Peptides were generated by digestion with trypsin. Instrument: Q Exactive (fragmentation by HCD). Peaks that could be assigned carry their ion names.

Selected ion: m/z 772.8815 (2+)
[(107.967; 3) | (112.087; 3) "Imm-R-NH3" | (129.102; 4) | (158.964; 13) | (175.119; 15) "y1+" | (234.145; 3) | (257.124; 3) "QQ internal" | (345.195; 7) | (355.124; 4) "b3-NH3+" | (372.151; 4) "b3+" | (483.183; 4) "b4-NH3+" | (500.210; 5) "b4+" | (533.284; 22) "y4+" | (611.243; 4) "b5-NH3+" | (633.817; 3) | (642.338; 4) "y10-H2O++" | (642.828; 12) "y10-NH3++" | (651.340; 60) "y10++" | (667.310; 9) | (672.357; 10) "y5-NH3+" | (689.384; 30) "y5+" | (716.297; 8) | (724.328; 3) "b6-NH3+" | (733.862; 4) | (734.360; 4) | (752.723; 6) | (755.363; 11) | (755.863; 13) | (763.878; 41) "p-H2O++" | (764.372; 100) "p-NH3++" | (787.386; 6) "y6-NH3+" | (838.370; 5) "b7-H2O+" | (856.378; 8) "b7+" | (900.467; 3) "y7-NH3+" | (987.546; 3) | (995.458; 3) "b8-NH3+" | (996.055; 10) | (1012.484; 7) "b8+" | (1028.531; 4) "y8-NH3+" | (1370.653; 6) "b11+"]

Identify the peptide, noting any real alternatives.
  QDQQQLDRPFNR (firm, 99%)

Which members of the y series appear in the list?
y1, y4, y5 and y10.

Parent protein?
PHD finger protein 3 (PHF3, Q92576), residues 1904 to 1915.

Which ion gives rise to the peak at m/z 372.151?
The peak at m/z 372.151 is assigned to b3+, which represents the first 3 residues (QDQ), charge 1+.

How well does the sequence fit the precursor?
-0.5 ppm, based on a calculated m/z of 772.8819.